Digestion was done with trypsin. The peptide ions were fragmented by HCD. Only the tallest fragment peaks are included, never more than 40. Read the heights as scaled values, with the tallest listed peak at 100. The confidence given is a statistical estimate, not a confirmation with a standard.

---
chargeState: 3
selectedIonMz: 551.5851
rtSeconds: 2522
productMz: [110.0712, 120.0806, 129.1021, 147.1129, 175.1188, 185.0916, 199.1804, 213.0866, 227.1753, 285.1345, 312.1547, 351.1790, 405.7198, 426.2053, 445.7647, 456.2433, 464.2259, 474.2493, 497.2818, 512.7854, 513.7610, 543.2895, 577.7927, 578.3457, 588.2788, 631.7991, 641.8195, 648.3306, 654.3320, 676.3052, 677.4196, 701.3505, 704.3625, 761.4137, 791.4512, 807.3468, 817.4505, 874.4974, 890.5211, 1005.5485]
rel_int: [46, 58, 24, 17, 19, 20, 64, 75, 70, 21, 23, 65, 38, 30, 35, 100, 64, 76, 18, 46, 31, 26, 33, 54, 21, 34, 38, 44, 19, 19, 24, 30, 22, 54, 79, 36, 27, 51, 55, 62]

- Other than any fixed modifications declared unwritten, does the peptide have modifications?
  Yes. Reportable: trioxidation on C5.

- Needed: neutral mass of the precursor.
  A neutral mass of 1651.733 Da follows from (m/z − 1.00728) × 3.

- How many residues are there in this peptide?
  The peptide has 13 residues.

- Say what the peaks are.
  175.1188,y1 +R
654.3320,y5
405.7198,y6(2+) +R
456.2433,y7(2+) +T
512.7854,y8(2+) +L
588.2788,y9(2+) +C[Trioxidation]
631.7991,y10(2+) +S
110.0712,imm. H
120.0806,imm. F

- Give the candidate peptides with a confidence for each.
  ENFSC[Trioxidation]LTRLDHNR, 0.90

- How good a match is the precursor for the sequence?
  Theoretical m/z = 551.5864, thus error = -2.3 ppm.